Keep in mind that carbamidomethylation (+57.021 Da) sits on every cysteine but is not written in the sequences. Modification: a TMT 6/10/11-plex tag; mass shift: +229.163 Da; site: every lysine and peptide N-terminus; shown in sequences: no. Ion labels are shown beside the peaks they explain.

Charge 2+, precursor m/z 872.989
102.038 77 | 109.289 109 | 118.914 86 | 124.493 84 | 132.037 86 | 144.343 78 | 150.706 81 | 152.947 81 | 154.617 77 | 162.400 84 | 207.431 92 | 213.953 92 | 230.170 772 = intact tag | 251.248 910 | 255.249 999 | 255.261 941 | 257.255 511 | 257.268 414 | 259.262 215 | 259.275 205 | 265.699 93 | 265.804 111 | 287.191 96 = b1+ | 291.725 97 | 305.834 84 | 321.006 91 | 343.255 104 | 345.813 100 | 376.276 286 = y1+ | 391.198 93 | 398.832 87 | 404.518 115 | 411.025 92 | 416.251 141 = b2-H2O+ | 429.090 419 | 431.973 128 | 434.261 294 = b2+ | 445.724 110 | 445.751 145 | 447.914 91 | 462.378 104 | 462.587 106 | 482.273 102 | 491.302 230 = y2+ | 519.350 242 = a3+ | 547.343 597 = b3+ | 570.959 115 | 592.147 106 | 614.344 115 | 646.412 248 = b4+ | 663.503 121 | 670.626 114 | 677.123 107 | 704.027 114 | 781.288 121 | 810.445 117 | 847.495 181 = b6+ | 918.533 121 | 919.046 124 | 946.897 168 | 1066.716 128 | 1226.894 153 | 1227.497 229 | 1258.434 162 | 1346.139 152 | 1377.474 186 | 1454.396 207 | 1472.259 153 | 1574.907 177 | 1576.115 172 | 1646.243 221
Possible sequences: {"GFLVSNYLMDK": "99%"}
Formula: C75[13C]8H131N15[15N]2O21S
Theoretical neutral mass: 1743.9635 Da
Bond coverage: 7 of 10
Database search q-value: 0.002
Source protein: Transport and golgi organization 2 homolog (Drosophila) (A0A3Q2CNM8)
Order not shown by the fragments: S5-N6, Y7-M9

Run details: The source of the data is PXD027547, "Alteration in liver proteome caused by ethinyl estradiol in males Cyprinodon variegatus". Material from Cyprinodon variegatus was analysed. Peptides were produced with trypsin as the protease. Instrument for these spectra: LTQ Orbitrap Elite.